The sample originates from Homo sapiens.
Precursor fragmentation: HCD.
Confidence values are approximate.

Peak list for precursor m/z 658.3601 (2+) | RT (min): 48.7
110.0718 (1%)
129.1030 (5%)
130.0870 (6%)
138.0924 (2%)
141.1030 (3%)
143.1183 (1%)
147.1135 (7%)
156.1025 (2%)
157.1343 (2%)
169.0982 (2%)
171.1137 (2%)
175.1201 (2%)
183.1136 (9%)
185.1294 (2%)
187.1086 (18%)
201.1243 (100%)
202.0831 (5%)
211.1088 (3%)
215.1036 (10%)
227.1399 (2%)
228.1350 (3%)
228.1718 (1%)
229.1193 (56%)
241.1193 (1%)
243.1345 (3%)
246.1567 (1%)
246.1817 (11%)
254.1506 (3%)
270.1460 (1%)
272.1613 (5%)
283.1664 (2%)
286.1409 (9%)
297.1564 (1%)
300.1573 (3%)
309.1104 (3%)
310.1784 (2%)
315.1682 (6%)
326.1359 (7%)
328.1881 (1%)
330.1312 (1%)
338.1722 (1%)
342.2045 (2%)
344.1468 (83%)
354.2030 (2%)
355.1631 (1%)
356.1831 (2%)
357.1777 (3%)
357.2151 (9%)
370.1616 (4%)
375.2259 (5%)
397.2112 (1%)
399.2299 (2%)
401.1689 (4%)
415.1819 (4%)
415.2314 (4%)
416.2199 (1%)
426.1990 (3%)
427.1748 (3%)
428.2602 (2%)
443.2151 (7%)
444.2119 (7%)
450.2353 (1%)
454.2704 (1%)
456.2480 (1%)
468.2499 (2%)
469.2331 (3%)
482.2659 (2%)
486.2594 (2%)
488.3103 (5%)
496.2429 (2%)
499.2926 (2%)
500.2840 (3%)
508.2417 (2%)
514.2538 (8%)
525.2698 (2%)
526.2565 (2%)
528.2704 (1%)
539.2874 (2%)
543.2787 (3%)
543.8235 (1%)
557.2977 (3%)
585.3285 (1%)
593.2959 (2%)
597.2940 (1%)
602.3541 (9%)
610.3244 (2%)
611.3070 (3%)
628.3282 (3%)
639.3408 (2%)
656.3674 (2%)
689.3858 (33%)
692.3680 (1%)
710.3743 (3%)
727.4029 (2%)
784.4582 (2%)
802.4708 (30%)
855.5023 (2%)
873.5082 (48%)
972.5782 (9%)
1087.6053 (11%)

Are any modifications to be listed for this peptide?
No reportable modification.

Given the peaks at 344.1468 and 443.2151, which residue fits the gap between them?
With a residue mass of 99.0684, valine (V) matches the gap of 99.0683.

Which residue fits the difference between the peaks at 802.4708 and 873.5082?
The gap equals 71.0374 and corresponds to alanine (A), which has a residue mass of 71.0371.

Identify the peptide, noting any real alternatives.
DLDVALSNLEVK
Conf.: 99%

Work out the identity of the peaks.
129.1030: y1-H2O
130.0870: y1-NH3
143.1183: internal VA-CO
147.1135: y1
157.1343: internal AL-CO
171.1137: internal VA
185.1294: internal AL
187.1086: internal DV-CO
201.1243: a2
202.0831: internal SN
211.1088: b2-H2O
215.1036: internal DV
228.1350: internal NL
228.1718: y2-H2O
229.1193: b2
243.1345: internal LE
246.1817: y2
254.1506: internal ALS-H2O
272.1613: internal ALS
286.1409: internal DVA
297.1564: internal LSN-H2O
315.1682: internal LSN
326.1359: b3-H2O
328.1881: internal LDV
342.2045: internal LEV
344.1468: b3
357.1777: internal NLE
357.2151: y3-H2O
375.2259: y3
443.2151: b4
444.2119: internal SNLE
456.2480: internal NLEV
486.2594: a5
488.3103: y4
496.2429: b5-H2O
514.2538: b5
585.3285: y5-NH3
602.3541: y5
689.3858: y6
784.4582: y7-H2O
802.4708: y7
855.5023: y8-H2O
873.5082: y8
972.5782: y9
1087.6053: y10